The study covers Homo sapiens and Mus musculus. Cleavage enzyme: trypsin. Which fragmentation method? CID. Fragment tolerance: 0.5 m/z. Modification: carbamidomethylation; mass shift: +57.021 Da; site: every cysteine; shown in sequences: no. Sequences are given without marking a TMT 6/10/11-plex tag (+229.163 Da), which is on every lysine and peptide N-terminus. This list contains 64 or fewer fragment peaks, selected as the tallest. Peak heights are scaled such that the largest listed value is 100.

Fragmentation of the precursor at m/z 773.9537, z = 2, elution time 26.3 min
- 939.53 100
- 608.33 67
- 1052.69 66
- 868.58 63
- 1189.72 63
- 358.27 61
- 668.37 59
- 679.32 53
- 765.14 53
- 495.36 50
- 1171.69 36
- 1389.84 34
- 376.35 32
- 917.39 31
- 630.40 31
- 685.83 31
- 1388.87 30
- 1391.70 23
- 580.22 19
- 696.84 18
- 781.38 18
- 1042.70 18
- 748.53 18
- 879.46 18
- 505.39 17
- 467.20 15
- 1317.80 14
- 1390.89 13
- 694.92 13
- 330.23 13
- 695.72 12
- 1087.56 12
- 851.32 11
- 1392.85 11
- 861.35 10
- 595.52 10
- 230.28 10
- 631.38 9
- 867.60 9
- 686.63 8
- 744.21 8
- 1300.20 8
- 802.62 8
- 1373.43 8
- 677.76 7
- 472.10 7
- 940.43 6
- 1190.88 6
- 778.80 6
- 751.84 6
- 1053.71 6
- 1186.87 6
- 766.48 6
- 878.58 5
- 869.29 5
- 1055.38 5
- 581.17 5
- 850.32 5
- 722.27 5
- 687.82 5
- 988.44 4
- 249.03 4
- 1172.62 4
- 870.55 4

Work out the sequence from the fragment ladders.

The precursor at m/z 773.9537, charge 2+, has a neutral mass of 1545.893 Da.

y ladder, starting at 19.018 for water plus a proton, read from the C-terminus:
y1 376.35: +357.33 = K(+229.16)
y2 505.39: +129.04 = E
y3 668.37: +162.98 = Y
y4 781.38: +113.01 = L/I
y5 868.58: +87.20 = S
y6 939.53: +70.95 = A
y7 1052.69: +113.16 = L/I
y8 1189.72: +137.03 = H
Beyond the last y ion, up to the whole peptide (MH+): 357.18 = Q with the terminal +229.16

b-ion ladder, read starting at the N-terminus, from a single proton (1.007):
b1 358.27: +357.26 = Q with the terminal +229.16
b2 495.36: +137.09 = H
b3 608.33: +112.97 = L/I
b4 679.32: +70.99 = A
b5 766.48: +87.16 = S
b6 879.46: +112.98 = L/I
b7 1042.70: +163.24 = Y
b8 1171.69: +128.99 = E
Difference between MH+ less water and the last b ion: 357.20 = K(+229.16)

Matched to QHLASIYEK, 1545.892 Da calc. Telling L from I takes more than these masses.

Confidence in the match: 0.99
Explained peaks: 376.35 y1, 505.39 y2, 668.37 y3, 781.38 y4, 868.58 y5, 939.53 y6, 1052.69 y7, 1189.72 y8, 595.52 y8^2, 358.27 b1, 495.36 b2, 608.33 b3, 679.32 b4, 766.48 b5, 879.46 b6, 1042.70 b7, 1171.69 b8, 748.53 b5-H2O, 330.23 a1, 467.20 a2, 765.14 prec-H2O^2, 940.43 y6 M+1, 1053.71 y7 M+1, 1190.88 y8 M+1